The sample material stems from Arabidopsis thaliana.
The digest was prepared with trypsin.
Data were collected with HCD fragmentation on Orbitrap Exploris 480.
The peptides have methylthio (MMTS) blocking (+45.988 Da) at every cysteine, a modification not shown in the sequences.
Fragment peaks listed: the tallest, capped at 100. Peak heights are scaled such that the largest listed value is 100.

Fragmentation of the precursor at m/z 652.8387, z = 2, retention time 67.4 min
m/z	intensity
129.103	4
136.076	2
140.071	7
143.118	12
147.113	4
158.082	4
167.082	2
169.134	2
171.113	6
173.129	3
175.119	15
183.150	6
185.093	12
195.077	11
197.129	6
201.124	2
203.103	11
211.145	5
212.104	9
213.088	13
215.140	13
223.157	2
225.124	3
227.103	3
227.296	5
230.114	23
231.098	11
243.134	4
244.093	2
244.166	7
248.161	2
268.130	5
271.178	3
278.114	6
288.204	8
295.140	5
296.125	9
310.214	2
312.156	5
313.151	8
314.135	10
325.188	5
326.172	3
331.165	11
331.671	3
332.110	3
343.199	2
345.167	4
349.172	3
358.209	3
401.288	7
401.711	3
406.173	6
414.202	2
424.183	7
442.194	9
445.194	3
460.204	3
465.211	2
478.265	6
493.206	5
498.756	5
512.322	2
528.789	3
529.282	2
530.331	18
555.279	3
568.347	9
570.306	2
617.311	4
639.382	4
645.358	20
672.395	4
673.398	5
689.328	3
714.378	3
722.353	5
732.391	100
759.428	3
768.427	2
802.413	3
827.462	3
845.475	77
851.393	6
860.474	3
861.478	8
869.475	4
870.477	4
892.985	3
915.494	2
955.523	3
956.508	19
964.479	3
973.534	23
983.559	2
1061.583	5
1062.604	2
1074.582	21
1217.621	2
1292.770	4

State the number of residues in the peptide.
It has 11 residues.

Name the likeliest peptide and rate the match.
ETTQLSDEILR, high

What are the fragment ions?
175.12 → y1
288.20 → y2
401.29 → y3
530.33 → y4
645.36 → y5
732.39 → y6
845.48 → y7
973.53 → y8
1074.58 → y9
231.10 → b2
460.20 → b4
271.18 → y2-NH3
512.32 → y4-H2O
714.38 → y6-H2O
827.46 → y7-H2O
955.52 → y8-H2O
956.51 → y8-NH3
478.27 → y8-H2O 2+
528.79 → y9-H2O 2+
529.28 → y9-NH3 2+
213.09 → b2-H2O
314.14 → b3-H2O
442.19 → b4-H2O
555.28 → b5-H2O
203.10 → a2
173.13 → LS-CO internal
201.12 → LS internal
212.10 → TQ-H2O internal
215.14 → EI-CO internal
225.12 → EI-H2O internal
230.11 → TQ internal
243.13 → EI internal
313.15 → TTQ-H2O internal
325.19 → TQL-H2O internal
331.17 → TTQ internal
332.11 → SDE internal
343.20 → TQL internal
445.19 → LSDE internal